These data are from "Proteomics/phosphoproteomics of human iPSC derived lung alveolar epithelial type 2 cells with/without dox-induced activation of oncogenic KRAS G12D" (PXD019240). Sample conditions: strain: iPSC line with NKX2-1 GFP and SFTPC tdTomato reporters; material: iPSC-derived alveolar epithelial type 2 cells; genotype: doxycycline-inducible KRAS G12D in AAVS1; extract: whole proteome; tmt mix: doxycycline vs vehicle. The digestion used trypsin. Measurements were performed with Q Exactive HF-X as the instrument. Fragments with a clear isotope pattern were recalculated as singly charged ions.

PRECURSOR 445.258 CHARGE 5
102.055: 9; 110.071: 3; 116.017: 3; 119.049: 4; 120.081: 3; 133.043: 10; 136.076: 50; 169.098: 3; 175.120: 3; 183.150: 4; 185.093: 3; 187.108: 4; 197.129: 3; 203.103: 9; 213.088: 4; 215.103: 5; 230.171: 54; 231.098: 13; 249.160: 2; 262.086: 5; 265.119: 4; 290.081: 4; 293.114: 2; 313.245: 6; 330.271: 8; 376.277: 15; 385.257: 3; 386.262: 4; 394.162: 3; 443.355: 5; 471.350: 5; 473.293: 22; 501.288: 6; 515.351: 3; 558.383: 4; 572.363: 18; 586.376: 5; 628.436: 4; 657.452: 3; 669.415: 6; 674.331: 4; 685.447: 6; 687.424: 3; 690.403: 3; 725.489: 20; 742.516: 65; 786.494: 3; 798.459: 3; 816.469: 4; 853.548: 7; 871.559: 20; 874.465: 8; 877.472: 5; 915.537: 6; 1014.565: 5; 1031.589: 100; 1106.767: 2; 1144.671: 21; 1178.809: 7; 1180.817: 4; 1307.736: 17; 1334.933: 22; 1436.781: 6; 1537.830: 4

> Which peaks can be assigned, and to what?
376.277 y1; 742.516 y4; 871.559 y5; 1031.589 y6; 1144.671 y7; 1307.736 y8; 1436.781 y9; 1537.830 y10; 215.103 b2; 572.363 b3; 685.447 b4; 786.494 b5; 915.537 b6; 515.351 y2-NH3; 628.436 y3-NH3; 725.489 y4-NH3; 853.548 y5-H2O; 1014.565 y6-NH3; 187.108 a2; 657.452 a4; 203.103 internal-TE-CO; 213.088 internal-TE-H2O; 231.098 internal-TE; 262.086 internal-C(+57.02)E-CO; 265.119 internal-EY-CO; 290.081 internal-C(+57.02)E; 293.114 internal-EY; 394.162 internal-TEY; 443.355 internal-K(+229.16)I-CO; 471.350 internal-K(+229.16)I; 473.293 internal-DK(+229.16); 586.376 internal-DK(+229.16)I; 687.424 internal-DK(+229.16)IT; 102.055 immonium E; 133.043 immonium C(cam); 136.076 immonium Y; 230.171 tag ion

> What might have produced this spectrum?
VDK(+229.16)ITEYLC(+57.02)EPLRK(+229.16)
Conf.: 99%
Other candidates: none found

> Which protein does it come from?
AP-1 complex subunit beta-1 (AP1B1, Q10567), residues 115 to 128 (shared; other genes: 1).